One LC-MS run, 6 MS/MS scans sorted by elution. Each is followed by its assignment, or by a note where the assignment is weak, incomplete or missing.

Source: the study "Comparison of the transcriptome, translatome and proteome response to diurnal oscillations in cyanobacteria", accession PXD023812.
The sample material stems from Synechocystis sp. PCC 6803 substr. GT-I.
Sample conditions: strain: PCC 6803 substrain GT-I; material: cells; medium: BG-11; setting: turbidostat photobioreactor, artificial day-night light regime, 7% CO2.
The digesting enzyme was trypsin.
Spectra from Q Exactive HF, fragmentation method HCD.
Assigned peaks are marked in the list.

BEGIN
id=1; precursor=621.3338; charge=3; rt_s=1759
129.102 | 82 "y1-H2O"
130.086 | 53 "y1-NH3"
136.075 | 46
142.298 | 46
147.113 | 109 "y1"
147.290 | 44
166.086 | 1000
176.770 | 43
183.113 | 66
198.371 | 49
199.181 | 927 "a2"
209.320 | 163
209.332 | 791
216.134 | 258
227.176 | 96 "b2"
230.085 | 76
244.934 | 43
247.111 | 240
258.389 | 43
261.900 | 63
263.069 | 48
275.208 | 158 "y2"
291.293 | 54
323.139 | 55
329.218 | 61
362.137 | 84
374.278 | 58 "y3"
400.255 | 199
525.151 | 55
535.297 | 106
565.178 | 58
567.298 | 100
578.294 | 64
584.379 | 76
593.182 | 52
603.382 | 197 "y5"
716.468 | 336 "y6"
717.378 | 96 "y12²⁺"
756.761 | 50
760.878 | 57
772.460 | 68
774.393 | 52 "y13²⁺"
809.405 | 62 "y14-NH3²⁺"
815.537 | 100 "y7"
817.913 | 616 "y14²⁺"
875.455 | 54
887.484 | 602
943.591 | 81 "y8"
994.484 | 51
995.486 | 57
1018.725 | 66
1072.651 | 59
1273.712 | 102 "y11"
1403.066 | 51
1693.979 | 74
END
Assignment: LISNC(cam)SDQQVLTQVKK as its M+1 isotope
ID confidence: almost certain
Other candidates: none
Molecular formula: C78H137N23O27S | Share of listed intensity explained: 38% | Backbone bonds with an ion: 11 of 15 | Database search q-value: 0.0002

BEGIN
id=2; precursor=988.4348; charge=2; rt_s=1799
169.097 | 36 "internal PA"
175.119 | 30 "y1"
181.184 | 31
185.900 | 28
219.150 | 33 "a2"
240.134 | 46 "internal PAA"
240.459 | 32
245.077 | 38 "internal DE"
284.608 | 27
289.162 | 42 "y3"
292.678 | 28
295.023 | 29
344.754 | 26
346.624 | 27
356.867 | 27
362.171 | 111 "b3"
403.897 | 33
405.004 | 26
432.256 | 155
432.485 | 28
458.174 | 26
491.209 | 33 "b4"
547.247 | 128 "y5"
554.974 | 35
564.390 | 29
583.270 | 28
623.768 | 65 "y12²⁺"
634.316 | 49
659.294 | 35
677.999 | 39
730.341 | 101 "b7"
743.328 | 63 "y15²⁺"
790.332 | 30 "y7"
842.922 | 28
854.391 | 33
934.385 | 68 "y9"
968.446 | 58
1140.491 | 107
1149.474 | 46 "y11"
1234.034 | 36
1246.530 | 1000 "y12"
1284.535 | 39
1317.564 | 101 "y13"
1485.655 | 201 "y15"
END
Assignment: VFDEPAAPSQGSQN(deam)EEGGR
ID confidence: highly likely
Other candidates: none
Molecular formula: C81H122N24O34 | Precursor mass error: -0.2 ppm | Share of listed intensity explained: 68% | Backbone bonds with an ion: 10 of 18

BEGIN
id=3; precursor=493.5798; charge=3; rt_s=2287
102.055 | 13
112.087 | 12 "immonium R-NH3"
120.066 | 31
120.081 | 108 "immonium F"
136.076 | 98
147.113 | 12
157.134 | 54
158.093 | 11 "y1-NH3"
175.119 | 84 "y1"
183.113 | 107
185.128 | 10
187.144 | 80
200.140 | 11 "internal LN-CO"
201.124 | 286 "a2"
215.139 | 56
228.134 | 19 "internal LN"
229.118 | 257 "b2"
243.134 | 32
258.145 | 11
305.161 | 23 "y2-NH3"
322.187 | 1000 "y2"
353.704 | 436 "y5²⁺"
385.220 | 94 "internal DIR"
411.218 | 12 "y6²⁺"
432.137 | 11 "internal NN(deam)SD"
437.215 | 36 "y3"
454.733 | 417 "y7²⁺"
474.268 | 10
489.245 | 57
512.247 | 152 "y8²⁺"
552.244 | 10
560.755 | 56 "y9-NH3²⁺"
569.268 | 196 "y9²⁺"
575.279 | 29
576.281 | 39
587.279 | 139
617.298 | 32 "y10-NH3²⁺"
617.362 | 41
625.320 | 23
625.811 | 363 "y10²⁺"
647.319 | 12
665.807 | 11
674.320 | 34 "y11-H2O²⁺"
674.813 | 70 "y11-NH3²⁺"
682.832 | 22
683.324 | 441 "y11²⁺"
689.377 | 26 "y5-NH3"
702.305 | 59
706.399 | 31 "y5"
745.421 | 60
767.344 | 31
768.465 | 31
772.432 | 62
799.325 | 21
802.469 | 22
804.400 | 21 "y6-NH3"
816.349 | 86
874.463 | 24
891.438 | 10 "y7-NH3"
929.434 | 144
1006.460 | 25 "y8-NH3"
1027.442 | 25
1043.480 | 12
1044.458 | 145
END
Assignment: IDLNN(deam)SDIRDFR
ID confidence: almost certain
Other candidates: none
Molecular formula: C62H99N19O23 | Precursor mass error: +1.0 ppm | Share of listed intensity explained: 73% | Backbone bonds with an ion: 10 of 11 | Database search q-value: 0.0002

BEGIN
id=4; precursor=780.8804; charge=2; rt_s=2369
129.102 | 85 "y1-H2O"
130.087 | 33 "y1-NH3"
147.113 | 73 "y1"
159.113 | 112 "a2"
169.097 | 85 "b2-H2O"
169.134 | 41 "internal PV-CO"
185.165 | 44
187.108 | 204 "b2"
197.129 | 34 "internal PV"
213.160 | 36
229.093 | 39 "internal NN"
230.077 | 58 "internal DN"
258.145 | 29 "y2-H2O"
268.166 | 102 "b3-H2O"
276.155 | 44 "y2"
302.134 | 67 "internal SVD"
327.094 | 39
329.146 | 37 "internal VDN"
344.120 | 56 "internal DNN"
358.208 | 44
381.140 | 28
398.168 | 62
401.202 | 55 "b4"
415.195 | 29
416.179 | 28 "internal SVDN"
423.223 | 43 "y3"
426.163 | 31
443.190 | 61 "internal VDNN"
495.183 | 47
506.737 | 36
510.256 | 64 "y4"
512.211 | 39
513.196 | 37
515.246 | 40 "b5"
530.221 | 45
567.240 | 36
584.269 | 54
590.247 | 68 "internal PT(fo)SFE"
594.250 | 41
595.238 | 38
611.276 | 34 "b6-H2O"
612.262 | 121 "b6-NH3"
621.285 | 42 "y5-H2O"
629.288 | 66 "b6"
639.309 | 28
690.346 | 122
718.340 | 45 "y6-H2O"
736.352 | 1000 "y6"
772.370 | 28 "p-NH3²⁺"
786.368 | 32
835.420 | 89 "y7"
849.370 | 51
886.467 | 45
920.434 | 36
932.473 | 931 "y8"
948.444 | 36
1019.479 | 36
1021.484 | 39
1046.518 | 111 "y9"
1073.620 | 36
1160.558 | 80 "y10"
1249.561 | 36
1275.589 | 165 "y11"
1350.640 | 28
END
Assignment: VSVDNNPVPT(fo)SFEK
ID confidence: highly likely
Other candidates: none
Molecular formula: C68H105N17O25 | Precursor mass error: -0.3 ppm | Share of listed intensity explained: 78% | Backbone bonds with an ion: 11 of 13 | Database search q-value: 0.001

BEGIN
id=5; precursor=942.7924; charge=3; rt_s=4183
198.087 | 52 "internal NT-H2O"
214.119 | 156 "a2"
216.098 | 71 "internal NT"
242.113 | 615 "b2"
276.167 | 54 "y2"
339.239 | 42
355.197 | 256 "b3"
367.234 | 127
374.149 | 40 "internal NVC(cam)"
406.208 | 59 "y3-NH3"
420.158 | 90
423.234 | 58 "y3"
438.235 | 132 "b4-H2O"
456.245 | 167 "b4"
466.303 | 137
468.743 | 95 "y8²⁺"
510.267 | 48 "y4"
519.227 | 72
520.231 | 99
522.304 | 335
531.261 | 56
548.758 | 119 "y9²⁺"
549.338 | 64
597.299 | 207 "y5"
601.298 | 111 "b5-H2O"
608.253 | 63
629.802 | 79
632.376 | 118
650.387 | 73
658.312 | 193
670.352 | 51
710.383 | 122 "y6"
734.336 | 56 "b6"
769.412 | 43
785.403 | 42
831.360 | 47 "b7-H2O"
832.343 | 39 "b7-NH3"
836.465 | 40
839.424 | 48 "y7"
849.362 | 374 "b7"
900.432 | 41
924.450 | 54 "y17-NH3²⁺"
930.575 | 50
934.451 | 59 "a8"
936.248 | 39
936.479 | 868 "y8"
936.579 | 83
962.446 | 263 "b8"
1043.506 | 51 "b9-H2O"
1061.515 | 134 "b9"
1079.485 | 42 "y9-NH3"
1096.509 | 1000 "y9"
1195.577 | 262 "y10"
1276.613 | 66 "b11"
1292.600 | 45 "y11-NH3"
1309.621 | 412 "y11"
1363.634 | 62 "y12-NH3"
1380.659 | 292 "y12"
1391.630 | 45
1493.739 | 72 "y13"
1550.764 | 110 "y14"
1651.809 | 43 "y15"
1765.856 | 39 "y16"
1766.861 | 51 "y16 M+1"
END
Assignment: (+26)-SQLTYDDIVNTGLANVC(cam)PEISSFTR
ID confidence: more likely than not
Other candidates: none

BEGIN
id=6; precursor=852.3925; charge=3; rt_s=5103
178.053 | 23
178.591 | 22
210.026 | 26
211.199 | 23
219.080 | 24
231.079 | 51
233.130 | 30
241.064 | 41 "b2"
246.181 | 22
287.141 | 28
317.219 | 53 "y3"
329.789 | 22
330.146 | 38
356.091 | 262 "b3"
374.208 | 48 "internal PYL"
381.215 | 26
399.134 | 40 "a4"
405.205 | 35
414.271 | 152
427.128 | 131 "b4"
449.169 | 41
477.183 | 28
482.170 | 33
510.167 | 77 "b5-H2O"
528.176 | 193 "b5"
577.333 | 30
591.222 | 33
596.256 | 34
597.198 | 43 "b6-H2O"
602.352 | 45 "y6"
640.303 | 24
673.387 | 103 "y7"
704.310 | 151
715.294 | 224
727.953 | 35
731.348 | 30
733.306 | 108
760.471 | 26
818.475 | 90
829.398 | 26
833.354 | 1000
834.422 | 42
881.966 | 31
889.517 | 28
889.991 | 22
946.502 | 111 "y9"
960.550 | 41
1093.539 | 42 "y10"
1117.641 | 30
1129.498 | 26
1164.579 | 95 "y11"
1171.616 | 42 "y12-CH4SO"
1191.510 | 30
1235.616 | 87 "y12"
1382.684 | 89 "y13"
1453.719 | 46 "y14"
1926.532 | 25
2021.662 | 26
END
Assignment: C(pyrocam)PDATSNPYLAFAAM(ox)LC(cam)AGIDGIK
ID confidence: more likely than not
Other candidates: none